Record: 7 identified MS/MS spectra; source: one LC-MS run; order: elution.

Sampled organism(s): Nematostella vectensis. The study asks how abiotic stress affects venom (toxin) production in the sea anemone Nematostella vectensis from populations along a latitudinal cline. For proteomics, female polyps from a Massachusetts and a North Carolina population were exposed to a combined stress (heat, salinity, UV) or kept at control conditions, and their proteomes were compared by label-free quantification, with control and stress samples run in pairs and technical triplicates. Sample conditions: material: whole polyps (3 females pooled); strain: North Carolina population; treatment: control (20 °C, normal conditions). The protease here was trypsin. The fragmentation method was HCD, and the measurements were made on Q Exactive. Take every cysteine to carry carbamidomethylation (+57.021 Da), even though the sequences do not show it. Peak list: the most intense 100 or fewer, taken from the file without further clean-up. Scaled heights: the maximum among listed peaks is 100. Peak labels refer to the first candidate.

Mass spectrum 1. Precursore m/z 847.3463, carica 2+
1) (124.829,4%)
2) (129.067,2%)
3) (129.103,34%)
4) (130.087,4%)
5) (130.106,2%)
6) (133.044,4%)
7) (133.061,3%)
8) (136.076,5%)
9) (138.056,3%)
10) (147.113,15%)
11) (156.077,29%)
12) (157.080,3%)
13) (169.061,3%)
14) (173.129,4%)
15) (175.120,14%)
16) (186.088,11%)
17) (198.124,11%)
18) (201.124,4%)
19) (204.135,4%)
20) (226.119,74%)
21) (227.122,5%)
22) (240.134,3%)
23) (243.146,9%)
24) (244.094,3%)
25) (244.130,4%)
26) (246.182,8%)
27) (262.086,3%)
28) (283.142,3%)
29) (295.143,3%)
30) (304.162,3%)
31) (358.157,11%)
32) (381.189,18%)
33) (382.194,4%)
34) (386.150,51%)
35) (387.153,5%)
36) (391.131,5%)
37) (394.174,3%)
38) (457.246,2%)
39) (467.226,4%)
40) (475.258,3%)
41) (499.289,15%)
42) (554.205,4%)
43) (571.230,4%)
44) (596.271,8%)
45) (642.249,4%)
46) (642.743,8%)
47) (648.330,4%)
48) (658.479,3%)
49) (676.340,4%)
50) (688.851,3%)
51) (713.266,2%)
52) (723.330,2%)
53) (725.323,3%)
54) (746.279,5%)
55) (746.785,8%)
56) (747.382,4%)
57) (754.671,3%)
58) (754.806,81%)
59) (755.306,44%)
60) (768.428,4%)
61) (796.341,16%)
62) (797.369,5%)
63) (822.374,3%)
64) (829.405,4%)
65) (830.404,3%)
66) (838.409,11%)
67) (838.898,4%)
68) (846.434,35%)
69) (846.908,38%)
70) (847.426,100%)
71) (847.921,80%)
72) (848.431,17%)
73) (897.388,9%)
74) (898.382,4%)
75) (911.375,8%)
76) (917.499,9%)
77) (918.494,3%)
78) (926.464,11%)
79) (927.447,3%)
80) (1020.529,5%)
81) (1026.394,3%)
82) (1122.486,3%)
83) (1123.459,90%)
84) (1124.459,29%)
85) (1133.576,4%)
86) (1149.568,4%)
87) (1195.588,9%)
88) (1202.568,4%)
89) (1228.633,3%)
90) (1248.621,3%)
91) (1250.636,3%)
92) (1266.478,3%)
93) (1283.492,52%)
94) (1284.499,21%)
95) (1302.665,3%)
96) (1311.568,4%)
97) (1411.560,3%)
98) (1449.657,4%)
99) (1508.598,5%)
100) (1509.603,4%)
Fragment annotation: y1 +R = 175.120, y2 +E = 304.162, y3 +Y = 467.226, y4 +E = 596.271, y5 +E = 725.323, y6 +A = 796.341, y7 +D = 911.375, y8 +D = 1026.394, y9 +P = 1123.459, y10 +C = 1283.492, y10²⁺ = 642.249, y11 +Q = 1411.560, y12 +P = 1508.598, y12²⁺ = 754.806, b2 +AN = 186.088, b3 +P = 283.142, b5 +QC = 571.230, y10-NH3 = 1266.478, b2-NH3 = 169.061, b4-NH3 = 394.174, b5-NH3 = 554.205, int PQC = 386.150, C(cam) immonium = 133.044, Y immonium = 136.076, int PQC+i = 387.153, y12²⁺+i = 755.306, y9+i = 1124.459, y10+i = 1284.499, y12+i = 1509.603
Call: ANPQCPDDAEEYER (99%)

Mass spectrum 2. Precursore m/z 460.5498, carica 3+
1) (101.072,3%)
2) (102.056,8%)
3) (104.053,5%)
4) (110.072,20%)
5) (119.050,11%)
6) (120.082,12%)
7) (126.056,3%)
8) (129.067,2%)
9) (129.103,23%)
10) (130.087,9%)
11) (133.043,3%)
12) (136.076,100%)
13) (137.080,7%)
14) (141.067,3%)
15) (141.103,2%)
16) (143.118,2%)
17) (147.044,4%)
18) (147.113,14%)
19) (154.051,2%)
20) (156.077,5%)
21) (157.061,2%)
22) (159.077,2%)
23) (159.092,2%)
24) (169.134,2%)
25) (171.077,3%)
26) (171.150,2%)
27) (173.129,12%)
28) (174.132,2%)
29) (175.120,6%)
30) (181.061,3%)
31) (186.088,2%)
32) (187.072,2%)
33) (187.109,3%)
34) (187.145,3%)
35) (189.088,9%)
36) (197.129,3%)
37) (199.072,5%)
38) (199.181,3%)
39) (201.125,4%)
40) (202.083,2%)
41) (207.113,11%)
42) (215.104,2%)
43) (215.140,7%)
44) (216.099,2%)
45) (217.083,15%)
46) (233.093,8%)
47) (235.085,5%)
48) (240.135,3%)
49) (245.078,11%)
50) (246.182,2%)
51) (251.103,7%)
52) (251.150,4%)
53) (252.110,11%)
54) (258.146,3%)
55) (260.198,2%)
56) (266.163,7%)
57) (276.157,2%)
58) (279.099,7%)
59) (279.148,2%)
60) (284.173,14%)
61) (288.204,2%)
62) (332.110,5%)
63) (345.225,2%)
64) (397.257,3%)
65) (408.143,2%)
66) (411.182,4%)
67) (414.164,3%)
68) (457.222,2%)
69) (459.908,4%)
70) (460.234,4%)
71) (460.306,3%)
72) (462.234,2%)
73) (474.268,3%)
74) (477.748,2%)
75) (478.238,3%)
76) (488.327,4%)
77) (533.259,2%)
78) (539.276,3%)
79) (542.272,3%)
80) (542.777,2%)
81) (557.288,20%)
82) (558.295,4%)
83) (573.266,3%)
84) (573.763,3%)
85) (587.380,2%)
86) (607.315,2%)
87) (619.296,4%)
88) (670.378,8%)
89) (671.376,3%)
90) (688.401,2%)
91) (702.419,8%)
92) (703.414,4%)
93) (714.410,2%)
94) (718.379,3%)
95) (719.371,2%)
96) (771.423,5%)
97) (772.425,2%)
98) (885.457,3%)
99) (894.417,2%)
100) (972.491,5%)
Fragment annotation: y1 +K = 147.113, y2 +H = 284.173, y3 +L = 397.257, y4 +C = 557.288, y4²⁺ = 279.148, y5 +I = 670.378, y6 +T = 771.423, y7 +N = 885.457, y8 +S = 972.491, b2 +YD = 279.099, b3 +E = 408.143, y1-H2O = 129.103, y1-NH3 = 130.087, y2-H2O = 266.163, y4-H2O = 539.276, y8-H2O²⁺ = 477.748, y8-NH3²⁺ = 478.238, y9-H2O²⁺ = 542.272, a2 = 251.103, int TI-CO = 187.145, int ES-CO = 189.088, int TI-H2O = 197.129, int ES-H2O = 199.072, int SN = 202.083, int TI = 215.140, int NT = 216.099, int ES = 217.083, int DE = 245.078, int LH = 251.150, int DES = 332.110, int CLH = 411.182, E immonium = 102.056, H immonium = 110.072, C(cam) immonium = 133.043, Y immonium = 136.076, Y immonium+i = 137.080, y9-H2O²⁺+i = 542.777, y4+i = 558.295, y5+i = 671.376, y6+i = 772.425
Call: YDESNTICLHK (99%)

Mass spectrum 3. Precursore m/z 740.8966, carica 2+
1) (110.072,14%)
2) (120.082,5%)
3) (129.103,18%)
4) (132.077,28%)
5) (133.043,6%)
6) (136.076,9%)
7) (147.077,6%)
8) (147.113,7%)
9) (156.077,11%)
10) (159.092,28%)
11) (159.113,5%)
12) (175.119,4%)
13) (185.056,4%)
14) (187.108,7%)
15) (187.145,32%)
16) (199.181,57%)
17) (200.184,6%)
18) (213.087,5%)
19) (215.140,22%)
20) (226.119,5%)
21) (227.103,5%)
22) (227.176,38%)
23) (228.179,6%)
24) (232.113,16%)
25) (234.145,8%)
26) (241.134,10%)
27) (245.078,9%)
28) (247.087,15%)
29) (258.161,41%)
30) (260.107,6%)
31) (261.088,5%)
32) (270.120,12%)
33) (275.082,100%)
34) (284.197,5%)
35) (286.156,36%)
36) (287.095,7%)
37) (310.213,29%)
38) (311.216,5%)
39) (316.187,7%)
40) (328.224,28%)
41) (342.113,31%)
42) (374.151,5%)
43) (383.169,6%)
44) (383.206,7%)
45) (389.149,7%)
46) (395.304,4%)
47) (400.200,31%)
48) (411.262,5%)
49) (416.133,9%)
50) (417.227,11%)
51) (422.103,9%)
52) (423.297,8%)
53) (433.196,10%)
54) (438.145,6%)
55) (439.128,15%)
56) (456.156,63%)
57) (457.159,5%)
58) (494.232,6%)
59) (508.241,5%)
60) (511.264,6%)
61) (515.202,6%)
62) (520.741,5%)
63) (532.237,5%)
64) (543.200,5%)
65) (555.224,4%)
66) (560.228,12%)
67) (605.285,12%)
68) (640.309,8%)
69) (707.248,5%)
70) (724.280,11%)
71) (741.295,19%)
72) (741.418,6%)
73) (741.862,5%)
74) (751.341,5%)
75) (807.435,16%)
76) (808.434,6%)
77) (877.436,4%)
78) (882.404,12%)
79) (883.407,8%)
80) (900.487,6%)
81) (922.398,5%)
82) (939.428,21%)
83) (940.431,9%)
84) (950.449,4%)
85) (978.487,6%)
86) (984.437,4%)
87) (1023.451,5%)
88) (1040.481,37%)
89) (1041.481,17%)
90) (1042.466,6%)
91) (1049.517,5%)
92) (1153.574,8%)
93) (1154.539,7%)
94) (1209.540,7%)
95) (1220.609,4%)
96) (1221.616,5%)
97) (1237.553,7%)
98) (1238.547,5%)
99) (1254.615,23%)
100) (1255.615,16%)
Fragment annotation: y1 +H = 156.077, y2 +N = 270.120, y3 +I = 383.206, y4 +Q = 511.264, y5 +E = 640.309, y7 +NQ = 882.404, y8 +G = 939.428, y9 +T = 1040.481, y9²⁺ = 520.741, y10 +I = 1153.574, y11 +T = 1254.615, b2 +II = 227.176, b3 +T = 328.224, y4-NH3 = 494.232, y6-NH3 = 751.341, y7-NH3²⁺ = 433.196, y8-NH3 = 922.398, y9-NH3 = 1023.451, b3-H2O = 310.213, b4-H2O = 423.297, a2 = 199.181, int TIT = 316.187, H immonium = 110.072, a2+i = 200.184, b2+i = 228.179, b3-H2O+i = 311.216, y7+i = 883.407, y8+i = 940.431, y9+i = 1041.481, y11+i = 1255.615
Call: IITITGNQEQINH (99%)

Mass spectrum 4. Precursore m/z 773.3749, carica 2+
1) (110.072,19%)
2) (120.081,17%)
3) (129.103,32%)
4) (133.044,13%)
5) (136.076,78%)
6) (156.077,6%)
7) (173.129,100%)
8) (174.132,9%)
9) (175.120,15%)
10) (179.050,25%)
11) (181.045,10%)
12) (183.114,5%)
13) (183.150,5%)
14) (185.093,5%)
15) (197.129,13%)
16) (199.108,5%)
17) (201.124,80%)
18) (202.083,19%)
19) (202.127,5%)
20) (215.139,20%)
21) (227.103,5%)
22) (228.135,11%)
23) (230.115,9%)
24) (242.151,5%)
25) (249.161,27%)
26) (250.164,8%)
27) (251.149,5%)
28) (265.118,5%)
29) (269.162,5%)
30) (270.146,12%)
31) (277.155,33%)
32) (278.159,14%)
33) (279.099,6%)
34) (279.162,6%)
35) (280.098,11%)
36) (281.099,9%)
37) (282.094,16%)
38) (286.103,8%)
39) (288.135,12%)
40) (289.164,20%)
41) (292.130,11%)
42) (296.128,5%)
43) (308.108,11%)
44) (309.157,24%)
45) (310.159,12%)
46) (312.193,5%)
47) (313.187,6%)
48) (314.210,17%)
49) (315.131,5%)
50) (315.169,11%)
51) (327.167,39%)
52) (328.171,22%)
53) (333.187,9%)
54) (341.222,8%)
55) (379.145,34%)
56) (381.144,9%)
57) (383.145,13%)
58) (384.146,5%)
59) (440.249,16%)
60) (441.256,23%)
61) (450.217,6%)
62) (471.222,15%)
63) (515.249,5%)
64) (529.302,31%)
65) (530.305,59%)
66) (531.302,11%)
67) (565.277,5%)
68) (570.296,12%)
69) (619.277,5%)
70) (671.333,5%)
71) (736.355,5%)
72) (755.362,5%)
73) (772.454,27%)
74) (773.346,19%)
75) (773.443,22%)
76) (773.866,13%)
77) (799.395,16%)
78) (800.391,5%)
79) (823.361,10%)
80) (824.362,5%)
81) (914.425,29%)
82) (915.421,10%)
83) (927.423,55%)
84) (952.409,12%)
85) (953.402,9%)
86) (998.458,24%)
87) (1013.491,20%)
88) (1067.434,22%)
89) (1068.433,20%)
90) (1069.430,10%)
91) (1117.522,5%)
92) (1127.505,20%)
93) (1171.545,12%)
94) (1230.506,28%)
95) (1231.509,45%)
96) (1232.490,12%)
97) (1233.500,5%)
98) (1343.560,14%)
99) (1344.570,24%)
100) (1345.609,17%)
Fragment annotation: y2 +HL = 269.162, y4 +SD = 471.222, y5 +V = 570.296, y6 +T = 671.333, y8 +GA = 799.395, y9 +D = 914.425, y10 +V = 1013.491, y12 +GT = 1171.545, y14 +SS = 1345.609, b2 +LS = 201.124, y2-H2O = 251.149, b2-H2O = 183.114, b3-H2O = 270.146, b6-H2O = 515.249, a2 = 173.129, int GAT = 230.115, H immonium = 110.072, a2+i = 174.132, b2+i = 202.127, y8+i = 800.391, y9+i = 915.421
Call: LSSSGTVDGATVSDHL (99%)

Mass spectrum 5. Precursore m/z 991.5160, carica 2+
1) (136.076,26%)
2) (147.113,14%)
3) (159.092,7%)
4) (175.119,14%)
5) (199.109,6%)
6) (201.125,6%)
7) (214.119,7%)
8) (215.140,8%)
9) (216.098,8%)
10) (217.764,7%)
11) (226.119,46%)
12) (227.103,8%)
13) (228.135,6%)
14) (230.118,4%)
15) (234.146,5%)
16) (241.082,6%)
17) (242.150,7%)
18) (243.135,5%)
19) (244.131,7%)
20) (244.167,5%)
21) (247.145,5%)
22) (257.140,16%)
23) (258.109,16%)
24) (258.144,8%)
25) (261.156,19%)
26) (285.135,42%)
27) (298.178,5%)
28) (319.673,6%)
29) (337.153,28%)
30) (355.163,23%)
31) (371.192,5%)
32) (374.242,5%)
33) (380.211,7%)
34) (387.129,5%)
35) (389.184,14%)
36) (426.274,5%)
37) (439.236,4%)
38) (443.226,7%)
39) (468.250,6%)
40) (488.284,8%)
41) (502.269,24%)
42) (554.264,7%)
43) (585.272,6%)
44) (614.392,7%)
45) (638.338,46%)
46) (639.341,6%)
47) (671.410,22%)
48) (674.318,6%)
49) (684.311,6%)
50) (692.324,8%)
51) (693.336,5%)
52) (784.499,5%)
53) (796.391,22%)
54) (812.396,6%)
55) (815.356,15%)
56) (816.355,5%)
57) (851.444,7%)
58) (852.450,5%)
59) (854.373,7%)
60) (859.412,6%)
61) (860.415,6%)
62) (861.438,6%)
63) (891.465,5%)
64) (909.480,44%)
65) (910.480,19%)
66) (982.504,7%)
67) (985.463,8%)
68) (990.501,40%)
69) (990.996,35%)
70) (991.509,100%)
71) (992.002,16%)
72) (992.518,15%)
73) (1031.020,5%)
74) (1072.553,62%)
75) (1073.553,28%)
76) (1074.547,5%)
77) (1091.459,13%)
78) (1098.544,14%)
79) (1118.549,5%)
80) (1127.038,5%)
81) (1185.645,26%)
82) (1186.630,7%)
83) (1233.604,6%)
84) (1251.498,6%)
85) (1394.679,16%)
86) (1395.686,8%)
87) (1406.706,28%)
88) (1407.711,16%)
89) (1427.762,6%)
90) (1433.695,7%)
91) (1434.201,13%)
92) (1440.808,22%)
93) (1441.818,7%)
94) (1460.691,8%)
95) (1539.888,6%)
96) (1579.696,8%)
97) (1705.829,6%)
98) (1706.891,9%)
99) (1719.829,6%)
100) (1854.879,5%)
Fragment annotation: y1 +K = 147.113, y2 +N = 261.156, y3 +I = 374.242, y4 +N = 488.284, y9 = 1072.553, y10 +L = 1185.645, y12 +EI = 1427.762, y14 +YD = 1705.829, b3 +KFY = 439.236, b4 +D = 554.264, b6 +EI = 796.391, b7 +L = 909.480, y2-NH3 = 244.131, y7-NH3 = 859.412, b7-H2O = 891.465, precursor-NH3²⁺ = 982.504, int PVQME = 585.272, Y immonium = 136.076, y7-NH3+i = 860.415, b7+i = 910.480, y9+i = 1073.553
Call: KFYDEILPVQMENINK via the M+1 peak (99%)

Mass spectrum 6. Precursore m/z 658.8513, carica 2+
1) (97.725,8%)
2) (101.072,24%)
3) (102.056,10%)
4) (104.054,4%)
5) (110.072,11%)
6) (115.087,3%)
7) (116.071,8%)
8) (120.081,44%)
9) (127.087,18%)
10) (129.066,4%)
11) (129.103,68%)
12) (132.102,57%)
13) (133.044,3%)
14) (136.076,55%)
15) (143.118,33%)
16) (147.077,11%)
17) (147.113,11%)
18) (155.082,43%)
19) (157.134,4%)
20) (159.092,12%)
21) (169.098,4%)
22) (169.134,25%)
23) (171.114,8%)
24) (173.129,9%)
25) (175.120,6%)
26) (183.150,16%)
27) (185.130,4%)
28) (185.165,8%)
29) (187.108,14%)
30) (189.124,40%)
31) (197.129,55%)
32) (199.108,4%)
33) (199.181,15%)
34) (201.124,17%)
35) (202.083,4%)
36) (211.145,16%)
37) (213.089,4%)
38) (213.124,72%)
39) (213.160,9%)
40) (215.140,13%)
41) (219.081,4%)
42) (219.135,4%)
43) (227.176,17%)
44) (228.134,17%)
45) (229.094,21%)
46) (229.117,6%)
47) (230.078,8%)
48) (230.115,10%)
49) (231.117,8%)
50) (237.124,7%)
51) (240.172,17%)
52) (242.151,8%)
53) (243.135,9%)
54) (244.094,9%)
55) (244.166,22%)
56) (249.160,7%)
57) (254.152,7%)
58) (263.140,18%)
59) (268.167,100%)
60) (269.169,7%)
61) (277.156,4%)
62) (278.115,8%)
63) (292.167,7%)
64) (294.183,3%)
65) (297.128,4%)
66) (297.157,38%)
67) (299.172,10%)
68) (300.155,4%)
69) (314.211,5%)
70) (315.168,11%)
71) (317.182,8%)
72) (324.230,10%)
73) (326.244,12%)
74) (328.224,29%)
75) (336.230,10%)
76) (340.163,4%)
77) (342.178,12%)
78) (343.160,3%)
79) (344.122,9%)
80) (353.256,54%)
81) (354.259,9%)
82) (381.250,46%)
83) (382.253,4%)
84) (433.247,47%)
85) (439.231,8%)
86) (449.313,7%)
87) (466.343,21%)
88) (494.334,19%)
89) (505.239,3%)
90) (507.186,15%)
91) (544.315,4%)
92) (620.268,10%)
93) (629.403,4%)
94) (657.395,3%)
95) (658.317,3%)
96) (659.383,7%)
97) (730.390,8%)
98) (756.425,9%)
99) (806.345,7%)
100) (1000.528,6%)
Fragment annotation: y1 +L = 132.102, y2 +G = 189.124, y3 +Q = 317.182, b2 +GP = 155.082, b3 +L = 268.167, b4 +I = 381.250, b5 +I = 494.334, y2-H2O = 171.114, y3-H2O = 299.172, y3-NH3 = 300.155, a2 = 127.087, a3 = 240.172, a4 = 353.256, a5 = 466.343, int PLI = 324.230, int NND = 344.122, int IYNN = 505.239, int YNND = 507.186, Q immonium = 101.072, Y immonium = 136.076, b3+i = 269.169, a4+i = 354.259, b4+i = 382.253
Call: GPLIIYNNDQGL (99%)

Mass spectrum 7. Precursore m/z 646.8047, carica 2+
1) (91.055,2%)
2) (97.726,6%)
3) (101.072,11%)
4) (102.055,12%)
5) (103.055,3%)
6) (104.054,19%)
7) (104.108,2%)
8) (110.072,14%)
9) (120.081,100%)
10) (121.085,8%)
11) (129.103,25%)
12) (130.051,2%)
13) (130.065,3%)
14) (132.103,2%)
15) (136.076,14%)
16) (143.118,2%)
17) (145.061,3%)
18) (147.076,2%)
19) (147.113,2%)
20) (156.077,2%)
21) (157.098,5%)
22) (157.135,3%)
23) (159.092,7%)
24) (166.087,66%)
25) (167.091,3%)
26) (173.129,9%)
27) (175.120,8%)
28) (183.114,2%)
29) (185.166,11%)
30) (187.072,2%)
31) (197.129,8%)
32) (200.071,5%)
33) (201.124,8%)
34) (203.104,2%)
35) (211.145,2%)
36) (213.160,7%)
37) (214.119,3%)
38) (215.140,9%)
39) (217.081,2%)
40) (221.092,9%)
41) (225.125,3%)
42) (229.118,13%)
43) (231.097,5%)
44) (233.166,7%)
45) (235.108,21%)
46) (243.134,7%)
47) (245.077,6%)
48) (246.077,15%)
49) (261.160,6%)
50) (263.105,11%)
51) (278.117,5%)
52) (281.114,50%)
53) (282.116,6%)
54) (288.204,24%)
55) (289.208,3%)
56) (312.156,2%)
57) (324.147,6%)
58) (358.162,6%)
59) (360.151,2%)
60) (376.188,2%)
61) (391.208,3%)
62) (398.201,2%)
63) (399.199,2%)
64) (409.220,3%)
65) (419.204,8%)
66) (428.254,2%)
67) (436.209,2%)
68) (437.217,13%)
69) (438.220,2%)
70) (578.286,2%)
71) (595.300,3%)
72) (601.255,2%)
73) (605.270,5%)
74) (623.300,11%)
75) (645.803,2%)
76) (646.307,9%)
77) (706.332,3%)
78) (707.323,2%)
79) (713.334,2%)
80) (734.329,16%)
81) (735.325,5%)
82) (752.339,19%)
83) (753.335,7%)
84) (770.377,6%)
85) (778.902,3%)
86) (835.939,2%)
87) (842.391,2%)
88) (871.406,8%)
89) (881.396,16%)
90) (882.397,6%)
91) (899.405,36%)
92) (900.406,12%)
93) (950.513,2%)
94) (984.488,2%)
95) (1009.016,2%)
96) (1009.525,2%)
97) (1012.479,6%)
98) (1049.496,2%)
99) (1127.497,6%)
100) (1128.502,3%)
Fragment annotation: y1 +F = 166.087, y2 +D = 281.114, b2 +EG = 187.072, b4 +IH = 437.217, b5 +W = 623.300, b5²⁺ = 312.156, b6 +E = 752.339, b7 +F = 899.405, b8 +I = 1012.479, y2-H2O = 263.105, y3-H2O = 376.188, b4-H2O = 419.204, b6-H2O = 734.329, b7-H2O = 881.396, a1 = 102.055, a4 = 409.220, a5 = 595.300, a7 = 871.406, int ID-CO = 201.124, int ID = 229.118, int FI-CO = 233.166, int FI = 261.160, int HW = 324.147, H immonium = 110.072, F immonium = 120.081, W immonium = 159.092, F immonium+i = 121.085, y1+i = 167.091, y2+i = 282.116, b4+i = 438.220, b7-H2O+i = 882.397, b7+i = 900.406
Call: EGIHWEFIDF (99%)